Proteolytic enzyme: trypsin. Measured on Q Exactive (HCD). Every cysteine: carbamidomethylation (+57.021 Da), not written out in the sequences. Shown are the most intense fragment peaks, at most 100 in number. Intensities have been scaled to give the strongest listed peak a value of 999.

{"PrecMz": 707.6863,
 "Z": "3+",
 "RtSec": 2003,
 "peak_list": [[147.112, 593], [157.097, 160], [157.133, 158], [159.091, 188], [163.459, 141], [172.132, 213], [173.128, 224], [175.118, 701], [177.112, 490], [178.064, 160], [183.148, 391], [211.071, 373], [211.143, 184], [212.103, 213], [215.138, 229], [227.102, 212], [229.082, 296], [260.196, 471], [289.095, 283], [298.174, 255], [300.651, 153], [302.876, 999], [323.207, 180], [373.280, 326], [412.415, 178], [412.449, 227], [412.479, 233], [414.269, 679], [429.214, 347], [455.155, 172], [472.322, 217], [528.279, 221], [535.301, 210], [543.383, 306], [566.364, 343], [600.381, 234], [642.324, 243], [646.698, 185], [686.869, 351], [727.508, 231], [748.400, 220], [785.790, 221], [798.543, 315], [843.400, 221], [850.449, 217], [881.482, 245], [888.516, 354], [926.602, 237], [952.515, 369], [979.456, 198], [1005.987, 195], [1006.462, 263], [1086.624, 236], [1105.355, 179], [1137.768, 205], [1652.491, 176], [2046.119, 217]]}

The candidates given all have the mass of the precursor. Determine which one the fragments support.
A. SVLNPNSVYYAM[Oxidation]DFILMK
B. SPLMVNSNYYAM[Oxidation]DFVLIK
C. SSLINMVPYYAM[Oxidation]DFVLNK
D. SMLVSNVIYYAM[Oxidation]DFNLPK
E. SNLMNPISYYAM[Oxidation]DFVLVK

B
The b and y ion matches total 1 for A, 11 for B, 1 for C, 1 for D and 1 for E.

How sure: very high
Assigned peaks: y1 (147.112), y2 (260.196), y3 (373.280), y7 (881.482), y8 (952.515), b3 (298.174), b4 (429.214), b5 (528.279), b6 (642.324), b8 (843.400), b9 (1006.462), y8-CH4SO (888.516), a2 (157.097)